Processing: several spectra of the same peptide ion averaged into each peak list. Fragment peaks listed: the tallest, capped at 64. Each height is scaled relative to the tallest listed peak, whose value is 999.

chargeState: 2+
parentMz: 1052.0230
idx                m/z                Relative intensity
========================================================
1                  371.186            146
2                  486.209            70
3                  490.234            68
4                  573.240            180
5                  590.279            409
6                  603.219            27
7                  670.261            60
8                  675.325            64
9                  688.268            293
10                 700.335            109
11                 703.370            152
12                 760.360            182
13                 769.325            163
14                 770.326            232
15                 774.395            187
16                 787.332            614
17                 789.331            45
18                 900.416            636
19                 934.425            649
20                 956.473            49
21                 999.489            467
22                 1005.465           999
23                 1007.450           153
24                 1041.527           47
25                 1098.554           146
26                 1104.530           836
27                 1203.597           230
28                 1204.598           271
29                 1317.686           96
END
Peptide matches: {"DLAADSDVLVVAC[Carbamidomethyl]ALNEATR": 0.99}
Chemical formula: C87H147N25O33S
Calculated monoisotopic mass: 2102.0314 Da
Intensity explained: 86%
Stretches of unproven order: D1-A4, N16-R20
Fragment matches:
371.186	b4
486.209	b5
573.240	b6
590.279	y5
670.261	b7-H2O
688.268	b7
703.370	y6
769.325	b8-H2O
774.395	y7
787.332	b8
900.416	b9
934.425	y8
999.489	b10
1005.465	y9
1098.554	b11
1104.530	y10
1203.597	y11
1204.598	y11 M+1

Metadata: The biological material was derived from Zea mays. Fragmentation was done with CID.